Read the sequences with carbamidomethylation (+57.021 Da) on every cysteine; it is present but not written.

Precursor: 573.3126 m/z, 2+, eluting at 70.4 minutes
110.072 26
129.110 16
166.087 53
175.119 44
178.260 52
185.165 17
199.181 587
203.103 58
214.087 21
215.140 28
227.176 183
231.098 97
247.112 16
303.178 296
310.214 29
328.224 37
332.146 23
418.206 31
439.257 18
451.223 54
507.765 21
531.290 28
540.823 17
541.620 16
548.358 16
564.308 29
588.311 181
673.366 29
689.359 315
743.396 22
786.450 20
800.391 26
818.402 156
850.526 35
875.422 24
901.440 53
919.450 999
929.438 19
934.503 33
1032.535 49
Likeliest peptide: LITETGLDQR
Estimated confidence: 99%
PTMs: none
Formula: C48H84N14O18
Calculated mass: 1144.6088 Da
Precursor error: +1.6 ppm
Share of listed intensity explained: 89%
Protein's organism: Rhizobium etli
Measured neutral mass: 1144.611 Da
Order not fixed by the main ion series: none
Assigned peaks: 919.450 y_8, 199.181 a_2, 689.359 y_6, 303.178 y_2, 227.176 b_2, 588.311 y_5, 818.402 y_7, 231.098 int. TE, 203.103 int. TE-CO, 451.223 y_8-H2O++, 901.440 y_8-H2O, 1032.535 y_9, 175.119 y_1, 328.224 b_3, 418.206 y_3, 564.308 p-H2O++, 310.214 b_3-H2O, 531.290 y_4, 215.140 int. IT, 800.391 y_7-H2O, 332.146 int. TET, 507.765 y_9-H2O++, 439.257 b_4-H2O

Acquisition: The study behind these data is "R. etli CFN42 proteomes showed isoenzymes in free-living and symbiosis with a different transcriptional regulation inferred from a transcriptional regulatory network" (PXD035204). Origin (species): Rhizobium etli CFN 42. Comparative proteomics of Rhizobium etli CFN42 grown free-living for 6 h in ammonium-succinate minimal medium versus bacteroids isolated from Phaseolus vulgaris nodules at 18 days post-inoculation. Protein profiles were used to identify condition-specific isoenzymes and to infer transcriptional regulatory networks for each state. The sample: strain: CFN42; material: free-living cells; setting: free-living culture; time: 6 h growth; medium: minimal medium with ammonium chloride and succinate. Cleavage enzyme: trypsin. Acquired on LTQ with HCD.